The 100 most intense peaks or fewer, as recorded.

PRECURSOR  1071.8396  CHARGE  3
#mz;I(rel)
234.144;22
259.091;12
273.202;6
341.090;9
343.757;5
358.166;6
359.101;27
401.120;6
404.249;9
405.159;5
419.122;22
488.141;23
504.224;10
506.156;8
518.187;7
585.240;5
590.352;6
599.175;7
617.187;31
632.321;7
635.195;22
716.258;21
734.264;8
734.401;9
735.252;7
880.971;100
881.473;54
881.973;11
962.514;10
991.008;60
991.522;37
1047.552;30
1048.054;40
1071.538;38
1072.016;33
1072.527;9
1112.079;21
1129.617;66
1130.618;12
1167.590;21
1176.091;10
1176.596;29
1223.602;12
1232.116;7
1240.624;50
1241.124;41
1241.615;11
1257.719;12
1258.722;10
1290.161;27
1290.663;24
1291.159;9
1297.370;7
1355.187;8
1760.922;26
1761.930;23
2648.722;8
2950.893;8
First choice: ESC(cam)EEVEQELGYPC(cam)FVKPANLGSSVGISK 99%
Formula: C138H217N35O49S2 | Theoretical neutral mass: 3212.5006 Da | Share of listed intensity explained: 79% | Cleavages seen: 14 of 28 | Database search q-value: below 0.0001 | Measured neutral mass: 3212.497 Da | Order not fixed by the main ion series: E1-E4, G11-Y12, P13-V16, P18-L21, G22-S23, S24-V25, G26-I27, S28-K29
Fragment ions:
- 880.97: y17²⁺
- 1129.62: y12
- 991.01: y19²⁺
- 881.47: y17²⁺ iso1
- 1240.62: y23²⁺
- 1241.12: y23²⁺ iso1
- 1048.05: y20²⁺ iso1
- 617.19: b5-H2O
- 1047.55: y20²⁺
- 359.10: b3-H2O
- 1290.16: y24²⁺
- 1760.92: y17
- 1290.66: y24²⁺ iso1
- 488.14: b4-H2O
- 1761.93: y17 iso1
- 635.20: b5
- 419.12: internal C(cam)EE
- 234.14: y2
- 1112.08: y21²⁺
- 716.26: b6-H2O
- 1167.59: y22-NH3²⁺
- 259.09: internal EE
- 1257.72: y13
- 1130.62: y12 iso1
- 1241.62: y23²⁺ iso2
- 881.97: y17²⁺ iso2
- 504.22: internal PC(cam)FV
- 1176.09: y22²⁺
- 1258.72: y13 iso1
- 734.40: y8
- 404.25: y4
- 1291.16: y24²⁺ iso2
- 734.26: b6
- 506.16: b4
- 518.19: internal C(cam)EEV
- 632.32: internal PC(cam)FVK
- 1232.12: y23-NH3²⁺
- 590.35: y6
- 405.16: internal PC(cam)F

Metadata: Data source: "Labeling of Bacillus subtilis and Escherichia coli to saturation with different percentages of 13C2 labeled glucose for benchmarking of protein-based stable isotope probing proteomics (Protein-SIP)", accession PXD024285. Organisms in this study: Escherichia coli and Bacillus subtilis subsp. subtilis 6051-HGW. Sample conditions: strain: ATCC 6051; material: cells; medium: Bacillus minimal medium with glucose; treatment: glucose-2-13C labeling; dose: 0% 13C2 glucose (natural abundance). Enzyme: trypsin. Mass spectrometer: Q Exactive Plus. Fragmentation method: HCD.